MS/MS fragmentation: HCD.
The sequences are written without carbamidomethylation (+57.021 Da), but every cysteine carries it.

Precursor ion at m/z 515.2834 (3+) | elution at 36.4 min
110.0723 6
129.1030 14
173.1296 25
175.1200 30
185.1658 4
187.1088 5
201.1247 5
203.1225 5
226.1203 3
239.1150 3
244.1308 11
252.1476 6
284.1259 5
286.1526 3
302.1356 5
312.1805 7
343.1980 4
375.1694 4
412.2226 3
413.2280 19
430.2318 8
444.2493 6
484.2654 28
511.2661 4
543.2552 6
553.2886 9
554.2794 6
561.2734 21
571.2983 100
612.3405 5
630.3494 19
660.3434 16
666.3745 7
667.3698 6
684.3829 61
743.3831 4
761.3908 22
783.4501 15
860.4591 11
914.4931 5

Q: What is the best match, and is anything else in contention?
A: SIKDSVMVLSATHR
Reliability: 99%

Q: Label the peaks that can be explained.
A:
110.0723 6 imm(H)
129.1030 14 n/a
173.1296 25 a2
175.1200 30 y1
185.1658 4 n/a
187.1088 5 int(SV)
201.1247 5 b2
203.1225 5 n/a
226.1203 3 n/a
239.1150 3 int(TH)
244.1308 11 int(KD)
252.1476 6 n/a
284.1259 5 int(DSV-H2O)
286.1526 3 y5²⁺
302.1356 5 int(DSV)
312.1805 7 y2
343.1980 4 n/a
375.1694 4 n/a
412.2226 3 n/a
413.2280 19 y3
430.2318 8 int(KDSV)
444.2493 6 b4
484.2654 28 y4
511.2661 4 n/a
543.2552 6 n/a
553.2886 9 y5-H2O
554.2794 6 n/a
561.2734 21 n/a
571.2983 100 y5
612.3405 5 b6-H2O
630.3494 19 b6
660.3434 16 n/a
666.3745 7 y6-H2O
667.3698 6 n/a
684.3829 61 y6
743.3831 4 b7-H2O
761.3908 22 b7
783.4501 15 y7
860.4591 11 b8
914.4931 5 y8

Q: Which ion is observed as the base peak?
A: The peak at m/z 571.2983 comes from y5, that is, the last 5 residues (SATHR), charge 1+.

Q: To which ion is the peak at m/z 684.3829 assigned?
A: The peak at m/z 684.3829 belongs to y6, i.e. the last 6 residues (LSATHR), charge 1+.

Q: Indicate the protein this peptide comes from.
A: 5'-AMP-activated protein kinase subunit beta-2 (PRKAB2, O43741), residues 245 to 258.

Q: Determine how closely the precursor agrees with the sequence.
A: A theoretical m/z of 515.2802 puts the error at +6.2 ppm.